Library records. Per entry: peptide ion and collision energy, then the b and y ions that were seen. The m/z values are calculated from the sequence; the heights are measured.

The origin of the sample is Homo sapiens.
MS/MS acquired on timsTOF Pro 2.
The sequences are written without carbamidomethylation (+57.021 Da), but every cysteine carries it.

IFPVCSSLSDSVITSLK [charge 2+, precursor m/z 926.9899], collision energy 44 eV
mz 261.160 intensity 84 (b2)
mz 448.277 intensity 84 (y4)
mz 457.281 intensity 20 (b4)
mz 862.488 intensity 20 (y8)
mz 949.520 intensity 22 (y9)
mz 1062.604 intensity 57 (y10)
mz 1236.668 intensity 100 (y12)
mz 1396.699 intensity 47 (y13)
mz 1405.703 intensity 41 (b13)
mz 1593.783 intensity 55 (b15)

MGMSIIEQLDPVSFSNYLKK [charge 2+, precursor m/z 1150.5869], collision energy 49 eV
mz 275.208 intensity 58 (y2)
mz 633.310 intensity 33 (b6)
mz 762.352 intensity 42 (b7)
mz 890.411 intensity 30 (b8)
mz 899.499 intensity 36 (y7)
mz 986.531 intensity 32 (y8)
mz 1003.495 intensity 70 (b9)
mz 1118.522 intensity 48 (b10)
mz 1182.652 intensity 39 (y10)
mz 1297.679 intensity 100 (y11)
mz 1410.763 intensity 14 (y12)
mz 1538.821 intensity 14 (y13)
mz 1635.776 intensity 36 (b15)
mz 1667.864 intensity 70 (y14)

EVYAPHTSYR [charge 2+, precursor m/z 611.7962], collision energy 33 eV
mz 229.118 intensity 34 (b2)
mz 392.182 intensity 10 (b3)
mz 526.262 intensity 100 (y4)
mz 663.321 intensity 51 (y5)
mz 760.374 intensity 9 (y6)
mz 831.411 intensity 22 (y7)
mz 994.474 intensity 61 (y8)

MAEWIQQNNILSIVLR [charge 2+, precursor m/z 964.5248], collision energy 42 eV
mz 203.085 intensity 59 (b2)
mz 288.203 intensity 90 (y2)
mz 332.127 intensity 16 (b3)
mz 387.271 intensity 45 (y3)
mz 500.355 intensity 16 (y4)
mz 518.207 intensity 91 (b4)
mz 587.388 intensity 48 (y5)
mz 631.291 intensity 46 (b5)
mz 700.472 intensity 100 (y6)
mz 759.349 intensity 83 (b6)
mz 813.556 intensity 51 (y7)
mz 887.408 intensity 17 (b7)
mz 927.599 intensity 16 (y8)
mz 1001.451 intensity 54 (b8)
mz 1041.641 intensity 36 (y9)
mz 1115.494 intensity 36 (b9)
mz 1169.700 intensity 90 (y10)
mz 1228.578 intensity 35 (b10)
mz 1297.759 intensity 51 (y11)
mz 1410.843 intensity 17 (y12)
mz 1596.922 intensity 83 (y13)

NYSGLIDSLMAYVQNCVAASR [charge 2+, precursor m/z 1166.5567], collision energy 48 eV
mz 333.188 intensity 28 (y3)
mz 404.225 intensity 100 (y4)
mz 422.167 intensity 15 (b4)
mz 503.294 intensity 51 (y5)
mz 535.251 intensity 58 (b5)
mz 648.335 intensity 38 (b6)
mz 663.324 intensity 24 (y6)
mz 777.367 intensity 44 (y7)
mz 850.394 intensity 77 (b8)
mz 905.426 intensity 65 (y8)
mz 1004.494 intensity 12 (y9)
mz 1167.557 intensity 73 (y10)
mz 1238.595 intensity 68 (y11)
mz 1328.619 intensity 73 (b12)
mz 1369.635 intensity 25 (y12)
mz 1482.719 intensity 26 (y13)
mz 1555.746 intensity 27 (b14)
mz 1684.778 intensity 24 (y15)

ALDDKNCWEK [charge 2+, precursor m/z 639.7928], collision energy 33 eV
mz 462.235 intensity 61 (y3)
mz 622.265 intensity 100 (y4)
mz 657.320 intensity 52 (b6)
mz 736.308 intensity 46 (y5)
mz 817.351 intensity 77 (b7)
mz 864.403 intensity 48 (y6)
mz 979.430 intensity 41 (y7)
mz 1003.430 intensity 38 (b8)
mz 1094.457 intensity 91 (y8)
mz 1132.473 intensity 21 (b9)

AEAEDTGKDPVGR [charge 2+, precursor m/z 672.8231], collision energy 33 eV
mz 401.167 intensity 70 (b4)
mz 428.262 intensity 100 (y4)
mz 543.289 intensity 41 (y5)
mz 617.241 intensity 31 (b6)
mz 829.453 intensity 77 (y8)
mz 917.385 intensity 50 (b9)
mz 1144.559 intensity 36 (y11)

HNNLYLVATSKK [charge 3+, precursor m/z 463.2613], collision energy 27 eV
mz 362.240 intensity 100 (y3)
mz 366.152 intensity 22 (b3)
mz 479.236 intensity 48 (b4)
mz 534.325 intensity 36 (y5)
mz 633.393 intensity 45 (y6)
mz 642.299 intensity 22 (b5)

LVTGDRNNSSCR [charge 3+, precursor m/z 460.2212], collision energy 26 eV
mz 447.204 intensity 46 (y7 2+)
mz 509.214 intensity 32 (y4)
mz 533.228 intensity 73 (y9 2+)
mz 583.752 intensity 100 (y10 2+)
mz 623.257 intensity 8 (y5)
mz 633.286 intensity 16 (y11 2+)

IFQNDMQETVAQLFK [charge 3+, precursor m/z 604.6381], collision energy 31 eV
mz 261.160 intensity 100 (b2)
mz 294.181 intensity 26 (y2)
mz 389.218 intensity 82 (b3)
mz 407.265 intensity 12 (y3)
mz 503.261 intensity 31 (b4)
mz 606.361 intensity 33 (y5)
mz 618.288 intensity 27 (b5)
mz 705.429 intensity 70 (y6)
mz 749.329 intensity 12 (b6)
mz 806.477 intensity 43 (y7)
mz 935.520 intensity 52 (y8)

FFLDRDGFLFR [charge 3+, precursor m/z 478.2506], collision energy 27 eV
mz 322.187 intensity 22 (y2)
mz 435.271 intensity 7 (y3)
mz 455.748 intensity 50 (y7 2+)
mz 513.262 intensity 71 (y8 2+)
mz 569.804 intensity 100 (y9 2+)
mz 582.340 intensity 19 (y4)
mz 639.361 intensity 71 (y5)
mz 643.338 intensity 77 (y10 2+)
mz 754.388 intensity 20 (y6)
mz 794.383 intensity 6 (b6)
mz 851.405 intensity 8 (b7)
mz 1111.557 intensity 33 (b9)

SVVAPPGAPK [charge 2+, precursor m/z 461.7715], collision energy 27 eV
mz 187.108 intensity 16 (b2)
mz 244.166 intensity 20 (y2)
mz 286.176 intensity 20 (b3)
mz 315.203 intensity 5 (y3)
mz 357.213 intensity 3 (b4)
mz 372.224 intensity 16 (y4)
mz 469.277 intensity 37 (y5)
mz 566.330 intensity 100 (y6)
mz 637.367 intensity 40 (y7)
mz 736.435 intensity 22 (y8)

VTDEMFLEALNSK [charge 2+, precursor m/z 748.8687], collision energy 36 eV
mz 316.150 intensity 30 (b3)
mz 348.188 intensity 26 (y3)
mz 445.193 intensity 83 (b4)
mz 461.272 intensity 31 (y4)
mz 532.309 intensity 79 (y5)
mz 576.233 intensity 32 (b5)
mz 661.352 intensity 100 (y6)
mz 723.302 intensity 17 (b6)
mz 774.436 intensity 56 (y7)
mz 836.386 intensity 15 (b7)
mz 921.504 intensity 78 (y8)
mz 965.428 intensity 16 (b8)
mz 1036.466 intensity 28 (b9)
mz 1052.544 intensity 7 (y9)
mz 1181.587 intensity 32 (y10)
mz 1296.614 intensity 54 (y11)
mz 1350.625 intensity 6 (b12)
mz 1397.662 intensity 22 (y12)

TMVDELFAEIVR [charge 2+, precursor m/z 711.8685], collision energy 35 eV
mz 332.164 intensity 82 (b3)
mz 387.271 intensity 84 (y3)
mz 576.233 intensity 86 (b5)
mz 587.351 intensity 100 (y5)
mz 734.420 intensity 42 (y6)
mz 847.504 intensity 96 (y7)
mz 976.546 intensity 18 (y8)
mz 1091.573 intensity 68 (y9)
mz 1190.642 intensity 74 (y10)